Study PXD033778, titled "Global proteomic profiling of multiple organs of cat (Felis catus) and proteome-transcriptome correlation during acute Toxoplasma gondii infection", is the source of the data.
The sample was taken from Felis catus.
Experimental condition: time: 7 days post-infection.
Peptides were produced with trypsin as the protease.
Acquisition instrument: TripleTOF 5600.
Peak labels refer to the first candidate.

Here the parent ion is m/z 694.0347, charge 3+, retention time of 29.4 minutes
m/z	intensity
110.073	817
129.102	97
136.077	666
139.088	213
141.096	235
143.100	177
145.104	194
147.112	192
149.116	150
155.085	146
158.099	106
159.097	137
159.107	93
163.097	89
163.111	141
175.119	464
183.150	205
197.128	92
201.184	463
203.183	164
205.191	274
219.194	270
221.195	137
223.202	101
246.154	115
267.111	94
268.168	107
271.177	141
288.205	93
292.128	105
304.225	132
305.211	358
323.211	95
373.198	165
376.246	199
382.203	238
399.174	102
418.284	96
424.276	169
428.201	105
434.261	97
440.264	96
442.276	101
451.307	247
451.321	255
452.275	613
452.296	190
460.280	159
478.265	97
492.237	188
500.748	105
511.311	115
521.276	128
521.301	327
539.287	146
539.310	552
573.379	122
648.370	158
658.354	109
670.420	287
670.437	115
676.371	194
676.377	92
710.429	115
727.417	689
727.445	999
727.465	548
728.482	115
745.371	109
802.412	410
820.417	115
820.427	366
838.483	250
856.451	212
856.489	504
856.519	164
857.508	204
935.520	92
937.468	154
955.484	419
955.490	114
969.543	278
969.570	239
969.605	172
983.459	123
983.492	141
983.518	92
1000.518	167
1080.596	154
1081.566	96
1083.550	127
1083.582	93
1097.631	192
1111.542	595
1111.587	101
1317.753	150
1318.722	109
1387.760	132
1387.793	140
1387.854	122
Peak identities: 175.119 (y1), 288.205 (y2), 460.280 (y4), 573.379 (y5), 670.420 (y6), 727.445 (y7), 856.489 (y8), 969.570 (y9), 1097.631 (y10), 452.275 (b1), 539.310 (b2), 676.371 (b3), 382.203 (b4^2), 820.427 (b5), 983.492 (b6), 1111.542 (b7), 271.177 (y2-17), 442.276 (y4-18), 710.429 (y7-17), 838.483 (y8-18), 1080.596 (y10-17), 521.301 (b2-18), 658.354 (b3-18), 373.198 (b4-18^2), 802.412 (b5-18), 745.371 (b11-18^2), 511.311 (a2), 648.370 (a3), 955.490 (a6), 1083.550 (a7), 292.128 (internal YQ), 110.073 (H immonium), 136.077 (Y immonium), 305.211 (intact tag)
Top candidate: (+304.21)-FSHSGYQLEGPITAIR
Conf.: 99%
Theoretical neutral mass: 2079.1056 Da
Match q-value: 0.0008